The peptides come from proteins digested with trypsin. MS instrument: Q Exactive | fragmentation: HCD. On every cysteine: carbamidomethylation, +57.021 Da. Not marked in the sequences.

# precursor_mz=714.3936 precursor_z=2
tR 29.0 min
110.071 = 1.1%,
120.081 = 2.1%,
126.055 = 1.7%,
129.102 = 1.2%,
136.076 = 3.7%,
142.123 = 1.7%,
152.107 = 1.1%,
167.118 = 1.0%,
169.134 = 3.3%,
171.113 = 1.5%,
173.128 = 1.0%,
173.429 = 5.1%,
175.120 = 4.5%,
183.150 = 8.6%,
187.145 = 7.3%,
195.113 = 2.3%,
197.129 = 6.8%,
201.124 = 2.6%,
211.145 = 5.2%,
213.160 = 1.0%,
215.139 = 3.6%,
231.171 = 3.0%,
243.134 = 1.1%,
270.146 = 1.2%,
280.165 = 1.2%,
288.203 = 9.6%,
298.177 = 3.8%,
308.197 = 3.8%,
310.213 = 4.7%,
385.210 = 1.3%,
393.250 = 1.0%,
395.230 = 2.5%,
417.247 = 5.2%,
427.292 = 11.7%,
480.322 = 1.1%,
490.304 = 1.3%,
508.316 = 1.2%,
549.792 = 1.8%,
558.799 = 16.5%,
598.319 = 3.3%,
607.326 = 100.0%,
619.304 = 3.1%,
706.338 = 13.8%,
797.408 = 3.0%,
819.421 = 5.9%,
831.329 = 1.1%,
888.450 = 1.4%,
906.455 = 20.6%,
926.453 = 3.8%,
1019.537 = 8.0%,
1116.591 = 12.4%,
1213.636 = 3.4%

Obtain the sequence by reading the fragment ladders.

Neutral mass 1426.773 Da (precursor m/z 714.3936, 2+).

For the y series, read from the C-terminus and start from water plus a proton (19.018):
y1 175.120: +156.102 = R
y2 288.203: +113.083 = L/I
y3 417.247: +129.044 = E
y5 619.304: +202.057 = perhaps D + S (order unknown)
y6 706.338: +87.034 = S
y7 819.421: +113.083 = L/I
y8 906.455: +87.034 = S
y9 1019.537: +113.082 = L/I
y10 1116.591: +97.054 = P
y11 1213.636: +97.045 = P
The gap from the last y ion to the whole peptide (MH+) is 214.14, which corresponds to perhaps L/I + T (order unknown)

Putting the steps together: <214.14>PPLSLS<202.057>ELR. This is not a full sequence. Read L as L or I.

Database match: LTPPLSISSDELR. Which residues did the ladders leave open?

Gap 214.14 -> LT (214.132)
Gap 202.057 -> SD (202.059)
Calculated mass 1426.767 Da; observed 1426.773 Da.

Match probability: 99%
Annotation: 607.326 is y11^2, 906.455 is y8, 558.799 is y10^2, 706.338 is y6, 1116.591 is y10, 288.203 is y2, 183.150 is int. PL-CO, 1019.537 is y9, 187.145 is a2, 197.129 is b2-H2O, 819.421 is y7, 211.145 is int. PL, 417.247 is y3, 175.120 is y1, 308.197 is int. PPL, 298.177 is int. PLS, 215.139 is b2, 1213.636 is y11, 598.319 is y11-H2O^2, 619.304 is y5, 201.124 is int. LS, 395.230 is int. PPLS, 195.113 is int. PP, 549.792 is y10-H2O^2, 888.450 is y8-H2O, 508.316 is int. PPLSI, 280.165 is int. PLS-H2O, 243.134 is int. EL, 167.118 is int. PP-CO, 173.128 is int. LS-CO